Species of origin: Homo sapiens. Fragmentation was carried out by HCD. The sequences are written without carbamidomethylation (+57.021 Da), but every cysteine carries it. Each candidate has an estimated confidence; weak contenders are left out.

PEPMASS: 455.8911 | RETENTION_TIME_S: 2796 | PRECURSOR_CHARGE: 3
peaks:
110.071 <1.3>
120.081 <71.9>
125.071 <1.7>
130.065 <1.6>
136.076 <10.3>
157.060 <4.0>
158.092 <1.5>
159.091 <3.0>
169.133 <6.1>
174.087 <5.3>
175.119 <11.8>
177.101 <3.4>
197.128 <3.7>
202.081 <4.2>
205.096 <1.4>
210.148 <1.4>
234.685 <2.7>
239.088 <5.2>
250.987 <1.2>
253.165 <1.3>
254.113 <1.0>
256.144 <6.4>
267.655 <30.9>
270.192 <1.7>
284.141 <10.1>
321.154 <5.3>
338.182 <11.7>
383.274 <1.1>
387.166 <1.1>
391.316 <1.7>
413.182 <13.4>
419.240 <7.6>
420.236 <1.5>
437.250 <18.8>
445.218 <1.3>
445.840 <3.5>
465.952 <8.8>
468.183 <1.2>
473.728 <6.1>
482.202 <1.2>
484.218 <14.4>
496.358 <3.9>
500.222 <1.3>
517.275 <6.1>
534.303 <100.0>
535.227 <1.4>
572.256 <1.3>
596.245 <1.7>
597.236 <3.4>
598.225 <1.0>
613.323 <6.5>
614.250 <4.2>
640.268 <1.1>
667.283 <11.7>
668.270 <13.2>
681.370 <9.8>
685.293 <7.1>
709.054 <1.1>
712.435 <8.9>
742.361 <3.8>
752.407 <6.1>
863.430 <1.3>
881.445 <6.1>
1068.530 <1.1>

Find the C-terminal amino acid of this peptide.
Arginine, symbol R.

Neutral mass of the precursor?
1364.651 Da, calculated as (m/z − 1.00728) × 3.

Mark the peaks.
120.081 = immonium F; 136.076 = immonium Y; 158.092 = y(1)-17; 159.091 = immonium W; 169.133 = internal PV-28; 174.087 = a(2); 175.119 = y(1); 197.128 = internal PV; 202.081 = b(2); 256.144 = internal PW-28; 267.655 = y(4)^2; 284.141 = internal PW; 321.154 = y(2)-17; 338.182 = y(2); 387.166 = internal WEA; 413.182 = internal PWE; 419.240 = y(3)-18; 437.250 = y(3); 468.183 = b(4)-17; 484.218 = internal PWEA; 517.275 = y(4)-17; 534.303 = y(4); 596.245 = b(5)-18; 597.236 = b(5)-17; 614.250 = b(5); 667.283 = b(6)-18; 668.270 = b(6)-17; 681.370 = y(5); 685.293 = b(6); 752.407 = y(6); 863.430 = y(7)-18; 881.445 = y(7)

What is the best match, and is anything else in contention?
NSPWEAFPVYR
Posterior probability: 99%
Other possibilities: none in contention

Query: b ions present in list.
b2, b5 and b6.

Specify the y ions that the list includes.
y1, y2, y3, y4, y5, y6 and y7.

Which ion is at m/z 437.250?
m/z 437.250: y(3), the last 3 residues (VYR), charge 1+.

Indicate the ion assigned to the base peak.
Ion: y(4). m/z: 534.303. Corresponds to the last 4 residues (PVYR), charge 1+.